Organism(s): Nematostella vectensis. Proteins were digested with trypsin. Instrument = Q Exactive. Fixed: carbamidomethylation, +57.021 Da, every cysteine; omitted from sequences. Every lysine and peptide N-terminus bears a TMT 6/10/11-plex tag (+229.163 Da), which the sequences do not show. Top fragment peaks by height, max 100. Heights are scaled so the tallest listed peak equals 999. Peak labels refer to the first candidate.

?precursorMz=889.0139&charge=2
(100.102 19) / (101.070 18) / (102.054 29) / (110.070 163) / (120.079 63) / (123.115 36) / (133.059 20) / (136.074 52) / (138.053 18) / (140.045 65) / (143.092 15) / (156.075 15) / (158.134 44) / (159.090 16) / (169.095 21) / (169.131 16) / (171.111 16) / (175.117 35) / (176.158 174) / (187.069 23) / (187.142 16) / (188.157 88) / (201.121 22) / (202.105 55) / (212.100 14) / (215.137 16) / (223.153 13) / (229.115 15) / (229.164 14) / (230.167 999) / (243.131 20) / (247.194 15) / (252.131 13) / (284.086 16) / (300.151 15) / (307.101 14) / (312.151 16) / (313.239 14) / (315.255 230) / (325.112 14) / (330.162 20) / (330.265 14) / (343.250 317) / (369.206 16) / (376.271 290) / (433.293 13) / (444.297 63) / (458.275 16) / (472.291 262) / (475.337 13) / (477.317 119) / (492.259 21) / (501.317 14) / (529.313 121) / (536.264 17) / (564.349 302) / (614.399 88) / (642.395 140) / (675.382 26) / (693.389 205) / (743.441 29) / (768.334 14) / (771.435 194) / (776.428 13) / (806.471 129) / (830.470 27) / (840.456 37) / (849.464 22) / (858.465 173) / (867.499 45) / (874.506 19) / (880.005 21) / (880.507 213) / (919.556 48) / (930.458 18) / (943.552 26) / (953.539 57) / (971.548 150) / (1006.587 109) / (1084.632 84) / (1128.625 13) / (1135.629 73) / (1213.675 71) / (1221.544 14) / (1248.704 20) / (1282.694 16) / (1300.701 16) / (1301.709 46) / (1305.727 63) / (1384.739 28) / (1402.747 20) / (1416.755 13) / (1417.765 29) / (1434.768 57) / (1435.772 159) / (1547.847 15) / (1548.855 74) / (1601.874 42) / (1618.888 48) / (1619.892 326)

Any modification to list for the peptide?
No, none.

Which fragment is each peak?
- y(1), 376.27
- y(2), 477.32
- y(3), 564.35
- y(4), 693.39
- y(5), 806.47
- y(6), 919.56
- y(7), 1006.59
- y(8), 1135.63
- y(9), 1248.70
- y(10), 1305.73
- y(11), 1434.77
- b(1), 343.25
- b(2), 472.29
- b(3), 529.31
- b(4), 642.40
- b(5), 771.44
- b(6), 858.47
- b(7), 971.55
- b(8), 1084.63
- b(9), 1213.68
- b(10), 1300.70
- y(4)-H2O, 675.38
- y(11)-H2O, 1416.76
- b(6)-H2O, 840.46
- b(7)-H2O, 953.54
- b(10)-H2O, 1282.69
- a(1), 315.26
- a(2), 444.30
- a(3), 501.32
- a(4), 614.40
- a(5), 743.44
- a(6), 830.47
- a(7), 943.55
- precursor-H2O^2+, 880.01
- int GL, 171.11
- int EG, 187.07
- int SL, 201.12
- int LE-CO, 215.14
- int LE, 243.13
- int EGL, 300.15
- int LES-H2O, 312.15
- int LES, 330.16
- imm. E, 102.05
- intact tag, 230.17

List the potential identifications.
IEGLESLIESTK
Certainty: confident, 99%
Next best: n/a

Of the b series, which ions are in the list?
b1, b2, b3, b4, b5, b6, b7, b8, b9 and b10.